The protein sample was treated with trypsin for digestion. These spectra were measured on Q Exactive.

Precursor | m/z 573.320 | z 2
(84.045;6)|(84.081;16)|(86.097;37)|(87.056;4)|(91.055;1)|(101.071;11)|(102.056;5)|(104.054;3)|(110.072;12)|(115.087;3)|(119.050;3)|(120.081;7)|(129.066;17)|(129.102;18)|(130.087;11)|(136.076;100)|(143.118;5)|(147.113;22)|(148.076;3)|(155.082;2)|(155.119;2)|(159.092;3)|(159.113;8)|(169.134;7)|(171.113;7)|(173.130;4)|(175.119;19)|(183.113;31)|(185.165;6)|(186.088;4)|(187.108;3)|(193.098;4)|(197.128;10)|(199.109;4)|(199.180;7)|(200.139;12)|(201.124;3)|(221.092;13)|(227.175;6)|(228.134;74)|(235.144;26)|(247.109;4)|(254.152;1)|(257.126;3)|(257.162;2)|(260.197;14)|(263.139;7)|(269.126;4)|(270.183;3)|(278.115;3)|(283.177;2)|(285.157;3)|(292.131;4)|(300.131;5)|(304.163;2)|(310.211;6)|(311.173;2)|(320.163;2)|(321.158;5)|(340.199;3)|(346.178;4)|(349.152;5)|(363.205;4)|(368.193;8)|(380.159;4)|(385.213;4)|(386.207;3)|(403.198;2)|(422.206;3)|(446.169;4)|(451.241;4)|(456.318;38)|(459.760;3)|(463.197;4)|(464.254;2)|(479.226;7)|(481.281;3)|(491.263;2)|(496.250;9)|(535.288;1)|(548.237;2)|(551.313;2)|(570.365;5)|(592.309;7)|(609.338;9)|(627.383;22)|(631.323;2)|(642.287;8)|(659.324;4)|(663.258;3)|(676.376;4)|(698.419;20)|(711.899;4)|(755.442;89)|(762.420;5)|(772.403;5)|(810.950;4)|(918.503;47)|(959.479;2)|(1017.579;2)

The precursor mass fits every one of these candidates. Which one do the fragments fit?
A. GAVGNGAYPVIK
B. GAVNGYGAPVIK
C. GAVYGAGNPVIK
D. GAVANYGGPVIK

C = GAVYGAGNPVIK. A count of matched b and y ions gives 9 for A, 8 for B, 12 for C and 9 for D.

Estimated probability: 0.99
Marked peaks: {"84.08": "Imm-K-NH3", "86.10": "Imm-L/I", "87.06": "Imm-N", "101.07": "a(2)", "129.07": "b(2)", "129.10": "y(1)-H2O", "130.09": "y(1)-NH3", "136.08": "Imm-Y", "143.12": "internal AV-CO", "147.11": "y(1)", "169.13": "internal PV-CO", "171.11": "internal AV", "186.09": "internal GAG", "193.10": "internal YG-CO", "197.13": "internal PV", "200.14": "a(3)", "221.09": "internal YG", "228.13": "b(3)", "235.14": "internal VY-CO", "260.20": "y(2)", "263.14": "internal VY", "269.13": "internal GNP", "292.13": "internal YGA", "300.13": "internal GAGN", "310.21": "internal PVI", "311.17": "internal NPV", "320.16": "internal VYG", "349.15": "internal YGAG", "368.19": "internal GNPV", "451.24": "y(9)-NH3++", "456.32": "y(4)", "459.76": "y(9)++", "570.37": "y(5)", "627.38": "y(6)", "698.42": "y(7)", "755.44": "y(8)", "918.50": "y(9)", "1017.58": "y(10)"}